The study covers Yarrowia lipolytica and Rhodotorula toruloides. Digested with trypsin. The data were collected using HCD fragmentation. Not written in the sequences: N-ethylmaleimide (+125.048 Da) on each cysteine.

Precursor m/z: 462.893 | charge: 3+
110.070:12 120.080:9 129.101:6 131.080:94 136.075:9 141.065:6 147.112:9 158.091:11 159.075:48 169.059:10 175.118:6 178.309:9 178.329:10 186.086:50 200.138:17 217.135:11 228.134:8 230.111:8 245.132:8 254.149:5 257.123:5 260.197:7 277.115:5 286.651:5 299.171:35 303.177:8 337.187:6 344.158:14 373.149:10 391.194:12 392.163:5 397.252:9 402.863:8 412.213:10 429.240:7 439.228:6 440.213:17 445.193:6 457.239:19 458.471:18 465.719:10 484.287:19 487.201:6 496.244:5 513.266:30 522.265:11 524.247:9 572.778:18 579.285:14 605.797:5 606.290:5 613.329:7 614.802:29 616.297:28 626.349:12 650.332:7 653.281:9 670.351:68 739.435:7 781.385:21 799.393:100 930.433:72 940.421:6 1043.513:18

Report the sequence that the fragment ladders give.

For the precursor at m/z 462.893 in charge state 3+, the neutral mass is 1385.657 Da.

Reading the y ions from the C-terminus, with water plus a proton (19.018) as the start:
y1 147.112: +128.094 = K
y2 260.197: +113.085 = L/I
y3 397.252: +137.055 = H
y4 484.287: +87.035 = S
y5 613.329: +129.042 = E
y6 670.351: +57.022 = G
y7 799.393: +129.042 = E
y8 930.433: +131.040 = M
y9 1043.513: +113.080 = L/I
Remaining mass between the last y ion and MH+: 343.15 = an open gap

b-ion series, N-terminus onward, starting at 1.007 (a proton):
b2 159.075: +158.068 = a gap that fits A + S, or G + T (order open)
b3 230.111: +71.036 = A
b4 344.158: +114.047 = N
b5 457.239: +113.081 = L/I

What the steps support is [158.068 Da]ANLMEGESHLK; they leave the rest open. L is written for L/I.

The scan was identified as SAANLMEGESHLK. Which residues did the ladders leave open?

158.068 Da is SA, whose residues add up to 158.069.
Peptide mass: 1385.661 Da (calculated).

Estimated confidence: 99%
Peak identities: 147.11 -> y1 | 260.20 -> y2 | 397.25 -> y3 | 484.29 -> y4 | 613.33 -> y5 | 670.35 -> y6 | 799.39 -> y7 | 930.43 -> y8 | 465.72 -> y8(2+) | 1043.51 -> y9 | 522.27 -> y9(2+) | 579.29 -> y10(2+) | 614.80 -> y11(2+) | 650.33 -> y12(2+) | 159.08 -> b2 | 230.11 -> b3 | 344.16 -> b4 | 457.24 -> b5 | 129.10 -> y1-H2O | 781.39 -> y7-H2O | 391.19 -> y7-H2O(2+) | 513.27 -> y9-H2O(2+) | 605.80 -> y11-H2O(2+) | 606.29 -> y11-NH3(2+) | 141.07 -> b2-H2O | 439.23 -> b5-H2O | 440.21 -> b5-NH3 | 131.08 -> a2 | 158.09 -> int. AN-CO | 186.09 -> int. AN | 200.14 -> int. NL-CO | 217.14 -> int. LM-CO | 228.13 -> int. NL | 245.13 -> int. LM | 257.12 -> int. AAN | 299.17 -> int. ANL | 110.07 -> immonium H